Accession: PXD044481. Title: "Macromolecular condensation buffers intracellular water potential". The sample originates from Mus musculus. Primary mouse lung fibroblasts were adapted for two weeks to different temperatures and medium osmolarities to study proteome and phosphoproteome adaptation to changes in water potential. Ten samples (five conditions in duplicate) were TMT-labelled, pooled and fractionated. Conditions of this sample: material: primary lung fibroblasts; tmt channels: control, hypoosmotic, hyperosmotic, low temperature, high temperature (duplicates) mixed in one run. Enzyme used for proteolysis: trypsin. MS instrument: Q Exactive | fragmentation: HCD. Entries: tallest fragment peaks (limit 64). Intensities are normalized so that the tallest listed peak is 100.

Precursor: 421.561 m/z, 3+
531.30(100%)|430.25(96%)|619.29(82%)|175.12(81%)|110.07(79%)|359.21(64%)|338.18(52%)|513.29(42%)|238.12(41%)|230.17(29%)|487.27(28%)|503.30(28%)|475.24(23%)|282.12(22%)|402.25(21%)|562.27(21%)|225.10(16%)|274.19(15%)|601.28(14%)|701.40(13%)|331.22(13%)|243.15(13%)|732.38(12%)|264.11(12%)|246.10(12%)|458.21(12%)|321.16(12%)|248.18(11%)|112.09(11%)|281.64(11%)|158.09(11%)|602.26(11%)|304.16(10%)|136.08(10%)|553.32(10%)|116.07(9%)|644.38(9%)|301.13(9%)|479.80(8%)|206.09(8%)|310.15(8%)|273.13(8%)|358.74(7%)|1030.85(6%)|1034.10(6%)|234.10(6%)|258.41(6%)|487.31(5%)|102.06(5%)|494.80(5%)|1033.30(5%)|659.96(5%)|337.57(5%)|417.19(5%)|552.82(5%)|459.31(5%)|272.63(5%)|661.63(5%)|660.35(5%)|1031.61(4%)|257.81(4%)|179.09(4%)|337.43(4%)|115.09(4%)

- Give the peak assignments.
  102.06 -> imm E; 110.07 -> imm H; 112.09 -> imm R-NH3; 136.08 -> imm Y; 158.09 -> y1-NH3; 175.12 -> y1; 225.10 -> internal-SH; 230.17 -> intact tag; 238.12 -> y3++; 264.11 -> internal-GSH-H2O; 272.63 -> y4-H2O++; 273.13 -> internal-HY-CO; 281.64 -> y4++; 282.12 -> internal-GSH; 301.13 -> internal-HY; 310.15 -> y5++; 321.16 -> y2-NH3; 331.22 -> a1; 338.18 -> y2; 359.21 -> b1; 402.25 -> a2; 430.25 -> b2; 458.21 -> y3-NH3; 475.24 -> y3; 503.30 -> a3; 513.29 -> b3-H2O; 531.30 -> b3; 562.27 -> y4; 601.28 -> y5-H2O; 602.26 -> y5-NH3; 619.29 -> y5; 644.38 -> b4; 701.40 -> b5; 732.38 -> y6

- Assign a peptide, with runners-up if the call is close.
  1) [+229.1629]-EATLGSHYR (0.99)